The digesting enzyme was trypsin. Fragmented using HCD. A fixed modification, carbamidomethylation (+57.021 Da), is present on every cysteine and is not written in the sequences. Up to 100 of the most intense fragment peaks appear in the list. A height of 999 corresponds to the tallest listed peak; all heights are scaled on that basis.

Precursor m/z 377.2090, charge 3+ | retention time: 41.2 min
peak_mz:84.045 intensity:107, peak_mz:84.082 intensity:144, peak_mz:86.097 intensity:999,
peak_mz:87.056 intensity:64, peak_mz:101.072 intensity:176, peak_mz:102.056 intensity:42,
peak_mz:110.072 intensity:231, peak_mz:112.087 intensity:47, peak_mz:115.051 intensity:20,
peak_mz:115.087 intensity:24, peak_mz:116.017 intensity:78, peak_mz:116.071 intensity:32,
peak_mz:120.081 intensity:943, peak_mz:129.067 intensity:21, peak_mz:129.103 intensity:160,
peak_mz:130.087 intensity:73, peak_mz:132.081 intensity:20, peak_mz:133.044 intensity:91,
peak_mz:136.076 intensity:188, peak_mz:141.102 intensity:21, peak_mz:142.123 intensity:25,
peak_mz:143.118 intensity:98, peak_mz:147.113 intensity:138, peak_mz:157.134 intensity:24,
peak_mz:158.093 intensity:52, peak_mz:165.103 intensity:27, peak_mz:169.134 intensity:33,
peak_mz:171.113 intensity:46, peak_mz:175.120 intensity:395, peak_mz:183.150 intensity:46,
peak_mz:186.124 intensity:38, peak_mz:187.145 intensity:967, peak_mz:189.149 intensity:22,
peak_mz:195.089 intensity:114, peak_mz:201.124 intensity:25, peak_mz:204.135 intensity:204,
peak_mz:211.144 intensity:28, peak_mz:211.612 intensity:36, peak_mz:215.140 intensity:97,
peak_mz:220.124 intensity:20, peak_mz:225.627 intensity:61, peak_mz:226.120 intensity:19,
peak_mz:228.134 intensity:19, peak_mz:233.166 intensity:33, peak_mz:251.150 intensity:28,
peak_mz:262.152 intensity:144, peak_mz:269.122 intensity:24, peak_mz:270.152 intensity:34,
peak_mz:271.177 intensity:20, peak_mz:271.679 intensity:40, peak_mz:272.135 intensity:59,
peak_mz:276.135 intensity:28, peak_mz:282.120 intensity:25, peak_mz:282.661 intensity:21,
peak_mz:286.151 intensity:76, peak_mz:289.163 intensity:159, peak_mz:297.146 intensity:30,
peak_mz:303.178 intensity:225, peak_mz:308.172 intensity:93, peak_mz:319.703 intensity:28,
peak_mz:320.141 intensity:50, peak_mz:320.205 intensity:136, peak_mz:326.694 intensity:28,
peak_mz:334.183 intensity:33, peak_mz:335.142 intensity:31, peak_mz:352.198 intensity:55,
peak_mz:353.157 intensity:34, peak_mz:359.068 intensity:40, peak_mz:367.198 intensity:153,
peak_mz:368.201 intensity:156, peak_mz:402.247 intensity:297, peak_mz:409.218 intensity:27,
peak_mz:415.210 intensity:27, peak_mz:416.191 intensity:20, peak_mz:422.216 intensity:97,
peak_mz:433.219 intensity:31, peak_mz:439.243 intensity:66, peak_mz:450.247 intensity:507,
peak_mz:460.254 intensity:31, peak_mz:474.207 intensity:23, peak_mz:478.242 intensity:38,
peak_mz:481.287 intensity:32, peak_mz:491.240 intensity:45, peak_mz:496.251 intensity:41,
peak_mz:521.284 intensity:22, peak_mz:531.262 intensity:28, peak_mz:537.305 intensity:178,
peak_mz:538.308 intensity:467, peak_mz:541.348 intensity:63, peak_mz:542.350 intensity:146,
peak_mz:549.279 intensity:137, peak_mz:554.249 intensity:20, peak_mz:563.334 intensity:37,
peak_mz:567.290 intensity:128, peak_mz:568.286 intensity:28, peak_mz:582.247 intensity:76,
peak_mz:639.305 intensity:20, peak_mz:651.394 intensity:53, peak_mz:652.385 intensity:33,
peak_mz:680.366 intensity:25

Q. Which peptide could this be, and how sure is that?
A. TLHGSALFQR, secure, 99%

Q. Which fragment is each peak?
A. 175.120 is y1, 303.178 is y2, 450.247 is y3, 225.627 is y3++, 563.334 is y4, 215.140 is b2, 352.198 is b3, 409.218 is b4, 496.251 is b5, 567.290 is b6, 680.366 is b7, 158.093 is y1-NH3, 286.151 is y2-NH3, 433.219 is y3-NH3, 478.242 is b5-H2O, 549.279 is b6-H2O, 187.145 is a2, 251.150 is int(LH), 276.135 is int(FQ), 282.120 is int(HGS), 353.157 is int(HGSA), 460.254 is int(ALFQ), 84.045 is immonium Q-NH3, 86.097 is immonium L/I, 101.072 is immonium Q, 110.072 is immonium H, 112.087 is immonium R-NH3, 120.081 is immonium F
Probable second peptide in the scan: HGINCFINR (3+), giving 195.089 is b2, 289.163 is y2, 308.172 is b3, 402.247 is y3, 422.216 is b4, 582.247 is b5